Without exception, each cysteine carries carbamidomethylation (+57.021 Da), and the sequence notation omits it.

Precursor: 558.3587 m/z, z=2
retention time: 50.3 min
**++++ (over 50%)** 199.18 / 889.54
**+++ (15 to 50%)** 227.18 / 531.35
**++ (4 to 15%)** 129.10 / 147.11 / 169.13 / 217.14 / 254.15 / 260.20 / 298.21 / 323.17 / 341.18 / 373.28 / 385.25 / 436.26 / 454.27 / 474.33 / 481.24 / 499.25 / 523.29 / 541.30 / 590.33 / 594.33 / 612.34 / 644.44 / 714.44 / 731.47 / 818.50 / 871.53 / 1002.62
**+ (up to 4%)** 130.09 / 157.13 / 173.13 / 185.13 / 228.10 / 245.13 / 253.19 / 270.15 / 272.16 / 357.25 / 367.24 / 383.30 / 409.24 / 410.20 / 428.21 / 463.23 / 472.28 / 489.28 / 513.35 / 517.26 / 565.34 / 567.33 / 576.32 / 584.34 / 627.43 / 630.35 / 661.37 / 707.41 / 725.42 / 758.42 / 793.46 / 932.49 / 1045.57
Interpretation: IIASSIGTILK [99%]
Modified residues: none
Calculated monoisotopic mass: 1114.6962 Da
Precursor error: +6.0 ppm
Matched intensity: 70%
Bond coverage: 10 of 10
Source protein: CTP synthase 2 (CTPS2, Q9NRF8)
Residues: 18-28
Taxon: Homo sapiens
Observed mass: 1114.703 Da
Peak annotations: 129.10 y1-H2O; 130.09 y1-NH3; 147.11 y1; 157.13 IA-CO internal; 185.13 IA internal; 199.18 a2; 227.18 b2; 254.15 IAS-H2O internal; 260.20 y2; 272.16 IAS internal; 298.21 b3; 357.25 a4; 367.24 b4-H2O; 373.28 y3; 385.25 b4; 454.27 b5-H2O; 472.28 b5; 474.33 y4; 531.35 y5; 644.44 y6; 714.44 y7-NH3; 725.42 b8-H2O; 731.47 y7; 818.50 y8; 871.53 y9-H2O; 889.54 y9; 1002.62 y10

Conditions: The sample was prepared from Homo sapiens. For these spectra the fragmentation method was HCD.